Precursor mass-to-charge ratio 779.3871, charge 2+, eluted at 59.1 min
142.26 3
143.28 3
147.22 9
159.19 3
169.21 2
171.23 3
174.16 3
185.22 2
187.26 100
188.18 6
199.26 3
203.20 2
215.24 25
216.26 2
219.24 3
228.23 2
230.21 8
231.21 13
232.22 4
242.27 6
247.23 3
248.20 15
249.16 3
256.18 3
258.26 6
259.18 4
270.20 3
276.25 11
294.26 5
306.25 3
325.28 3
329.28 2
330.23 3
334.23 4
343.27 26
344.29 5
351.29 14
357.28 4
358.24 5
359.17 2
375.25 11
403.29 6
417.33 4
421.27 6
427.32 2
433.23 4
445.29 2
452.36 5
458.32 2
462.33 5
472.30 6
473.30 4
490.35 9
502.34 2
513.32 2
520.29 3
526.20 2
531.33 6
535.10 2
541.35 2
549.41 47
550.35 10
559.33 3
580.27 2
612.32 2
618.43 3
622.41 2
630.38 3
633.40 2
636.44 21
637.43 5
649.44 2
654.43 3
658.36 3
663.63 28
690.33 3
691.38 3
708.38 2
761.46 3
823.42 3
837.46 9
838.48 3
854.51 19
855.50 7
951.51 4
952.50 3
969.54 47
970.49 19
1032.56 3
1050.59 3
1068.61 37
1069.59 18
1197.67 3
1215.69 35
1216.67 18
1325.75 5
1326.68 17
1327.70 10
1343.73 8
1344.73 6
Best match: TIQFVDW[Dioxidation]SPTGFK (90%)
Modified residues: dioxidation on W7; Calculated monoisotopic mass: 1556.7511 Da; Error: +5.5 ppm; Explained intensity: 72%; Bonds covered: 11 of 12
Marked peaks: 147.22 is y1; 187.26 is a2; 215.24 is b2; 276.25 is y2-H2O; 294.26 is y2; 325.28 is b3-H2O; 334.23 is y3-NH3; 343.27 is b3; 351.29 is y3; 452.36 is y4; 462.33 is a4; 472.30 is b4-H2O; 490.35 is b4; 549.41 is y5; 550.35 is y5 isotope; 618.43 is y6-H2O; 636.44 is y6; 637.43 is y6 isotope; 663.63 is y11-H2O++; 837.46 is y7-NH3; 838.48 is y7-NH3 isotope; 854.51 is y7; 855.50 is y7 isotope; 951.51 is y8-H2O; 969.54 is y8; 970.49 is y8 isotope; 1050.59 is y9-H2O; 1068.61 is y9; 1069.59 is y9 isotope; 1197.67 is y10-H2O; 1215.69 is y10; 1216.67 is y10 isotope; 1325.75 is y11-H2O; 1326.68 is y11-NH3; 1327.70 is y11-NH3 isotope; 1343.73 is y11; 1344.73 is y11 isotope

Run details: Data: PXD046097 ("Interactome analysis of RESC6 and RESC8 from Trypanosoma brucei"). Sample species: Trypanosoma brucei. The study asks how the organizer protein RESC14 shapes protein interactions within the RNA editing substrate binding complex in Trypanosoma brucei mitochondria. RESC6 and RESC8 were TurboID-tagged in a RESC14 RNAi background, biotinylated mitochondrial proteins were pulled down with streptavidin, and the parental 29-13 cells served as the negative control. The sample: strain: procyclic form 29-13; material: mitochondrial extract; extract: streptavidin pulldown of biotinylated proteins; genotype: RESC6-TurboID, RESC14 RNAi. The proteins had been digested by trypsin. Instrument: Orbitrap Fusion Lumos; fragmentation: HCD. Low-resolution MS/MS; allow 0.5 m/z on fragment masses.